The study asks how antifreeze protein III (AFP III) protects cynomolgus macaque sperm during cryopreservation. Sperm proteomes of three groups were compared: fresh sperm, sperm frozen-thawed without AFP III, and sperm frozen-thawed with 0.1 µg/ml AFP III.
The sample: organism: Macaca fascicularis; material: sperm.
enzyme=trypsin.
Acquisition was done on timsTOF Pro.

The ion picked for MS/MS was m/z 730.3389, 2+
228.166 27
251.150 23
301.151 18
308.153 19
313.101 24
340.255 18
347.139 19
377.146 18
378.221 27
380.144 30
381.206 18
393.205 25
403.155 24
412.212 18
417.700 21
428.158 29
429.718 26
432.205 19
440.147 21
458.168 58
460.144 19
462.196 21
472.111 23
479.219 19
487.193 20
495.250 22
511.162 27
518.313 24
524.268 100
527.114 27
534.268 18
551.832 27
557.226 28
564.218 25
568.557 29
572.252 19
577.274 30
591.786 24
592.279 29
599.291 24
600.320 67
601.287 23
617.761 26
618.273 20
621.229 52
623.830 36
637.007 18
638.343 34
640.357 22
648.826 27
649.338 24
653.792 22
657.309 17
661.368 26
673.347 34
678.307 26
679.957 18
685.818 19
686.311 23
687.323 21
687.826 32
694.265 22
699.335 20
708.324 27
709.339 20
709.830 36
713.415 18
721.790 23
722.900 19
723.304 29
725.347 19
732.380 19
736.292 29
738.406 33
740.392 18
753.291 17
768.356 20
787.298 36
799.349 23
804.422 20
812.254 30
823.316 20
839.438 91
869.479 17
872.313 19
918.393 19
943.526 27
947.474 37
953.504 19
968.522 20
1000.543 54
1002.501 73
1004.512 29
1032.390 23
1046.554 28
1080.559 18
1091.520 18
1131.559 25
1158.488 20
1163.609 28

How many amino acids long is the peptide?
It contains 12 residues.

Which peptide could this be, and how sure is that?
C[Carbamidomethyl]VSQ[Ammonia-loss]YTTIYDVK
Confidence: 0.90

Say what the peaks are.
347.139: b3; 458.168: b4; 524.268: y4; 591.786: y10-H2O(2+); 592.279: y10-NH3(2+); 621.229: b5; 738.406: y6; 823.316: b7; 839.438: y7; 918.393: b8-H2O; 1002.501: y8

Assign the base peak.
The signal at m/z 524.268 corresponds to y4, namely the last 4 residues (YDVK), charge 1+.

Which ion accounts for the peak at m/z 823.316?
That peak, m/z 823.316, is b7: the first 7 residues (CVSQYTT), charge 1+.